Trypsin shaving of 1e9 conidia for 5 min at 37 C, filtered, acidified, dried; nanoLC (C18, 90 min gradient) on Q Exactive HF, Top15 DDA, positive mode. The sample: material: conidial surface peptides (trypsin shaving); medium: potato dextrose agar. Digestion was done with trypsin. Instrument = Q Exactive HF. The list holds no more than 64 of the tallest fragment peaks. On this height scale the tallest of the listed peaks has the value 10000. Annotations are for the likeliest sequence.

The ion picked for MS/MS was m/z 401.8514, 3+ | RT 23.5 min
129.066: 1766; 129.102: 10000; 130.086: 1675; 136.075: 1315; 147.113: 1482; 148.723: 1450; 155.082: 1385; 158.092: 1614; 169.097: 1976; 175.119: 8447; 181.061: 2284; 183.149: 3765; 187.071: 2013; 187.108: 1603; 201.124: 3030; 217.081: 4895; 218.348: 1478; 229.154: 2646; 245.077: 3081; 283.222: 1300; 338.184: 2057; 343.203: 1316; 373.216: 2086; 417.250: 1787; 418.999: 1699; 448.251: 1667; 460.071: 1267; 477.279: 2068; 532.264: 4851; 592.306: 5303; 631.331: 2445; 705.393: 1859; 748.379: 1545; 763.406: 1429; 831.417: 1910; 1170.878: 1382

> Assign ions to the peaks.
y1+ +R (175.119); y2+ +Y (338.184); y4+ +GH (532.264); y5+ +V (631.331); y7+ +AE (831.417); b2+ +GA (129.066); y1-NH3+ (158.092); Imm-Y (136.075)

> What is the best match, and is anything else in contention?
GADEAEVGHYR
Certainty: confident, 99%

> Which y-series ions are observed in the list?
y1, y2, y4, y5 and y7.

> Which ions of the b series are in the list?
b2.